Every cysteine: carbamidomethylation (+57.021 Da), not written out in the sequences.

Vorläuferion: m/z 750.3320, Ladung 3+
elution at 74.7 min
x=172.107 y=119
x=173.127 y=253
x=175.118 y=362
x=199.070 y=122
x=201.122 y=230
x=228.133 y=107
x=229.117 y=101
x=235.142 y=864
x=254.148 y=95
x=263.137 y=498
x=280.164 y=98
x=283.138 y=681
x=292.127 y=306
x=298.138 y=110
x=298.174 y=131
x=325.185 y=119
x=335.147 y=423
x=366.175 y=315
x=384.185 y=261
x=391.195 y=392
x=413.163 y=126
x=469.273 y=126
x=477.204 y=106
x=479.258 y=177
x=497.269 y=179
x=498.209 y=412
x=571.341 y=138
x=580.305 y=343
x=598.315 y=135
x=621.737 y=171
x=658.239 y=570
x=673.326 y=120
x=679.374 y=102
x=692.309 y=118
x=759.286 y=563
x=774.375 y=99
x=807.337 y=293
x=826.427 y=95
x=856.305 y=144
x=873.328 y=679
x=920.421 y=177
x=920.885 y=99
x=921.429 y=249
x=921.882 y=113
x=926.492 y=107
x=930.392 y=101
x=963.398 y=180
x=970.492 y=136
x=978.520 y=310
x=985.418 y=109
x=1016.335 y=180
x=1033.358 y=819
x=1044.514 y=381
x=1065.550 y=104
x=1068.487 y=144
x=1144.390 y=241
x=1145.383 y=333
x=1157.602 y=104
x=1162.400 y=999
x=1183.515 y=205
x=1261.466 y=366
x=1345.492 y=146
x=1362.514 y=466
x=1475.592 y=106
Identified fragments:
175.118,y(1)
335.147,y(2)
498.209,y(3)
658.239,y(4)
759.286,y(5)
873.328,y(6)
1033.358,y(7)
1162.400,y(8)
1261.466,y(9)
1362.514,y(10)
1475.592,y(11)
263.137,b(2)
391.195,b(3)
673.326,b(6)
774.375,b(7)
856.305,y(6)-NH3
1016.335,y(7)-NH3
1144.390,y(8)-H2O
1145.383,y(8)-NH3
1345.492,y(10)-NH3
920.885,y(15)-H2O++
970.492,b(9)-H2O
235.142,a(2)
173.127,int(TV-CO)
201.122,int(TV)
229.117,int(VE)
283.138,int(QPG)
292.127,int(YQ)
384.185,int(PGQT)
497.269,int(PGQTL)
598.315,int(PGQTLT)
Plausible peptides: {"VYQPGQTLTVECNTCYCR": "near certain, 99%"}
Mods: only the fixed ones
Chemical formula: C93H145N27O32S3
Calculated mass: 2247.9711 Da
Precursor error: +1.4 ppm
Share of listed intensity explained: 68%
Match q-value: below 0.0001
Stretches of unproven order: V1-Y2, P4-Q6

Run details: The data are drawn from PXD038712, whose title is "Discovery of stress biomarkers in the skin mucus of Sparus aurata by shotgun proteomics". The biological source of the sample is Sparus aurata. The sample: material: skin mucus; treatment: repeated net-handling. Proteolysis was carried out with trypsin. What were the spectra measured on? Q Exactive.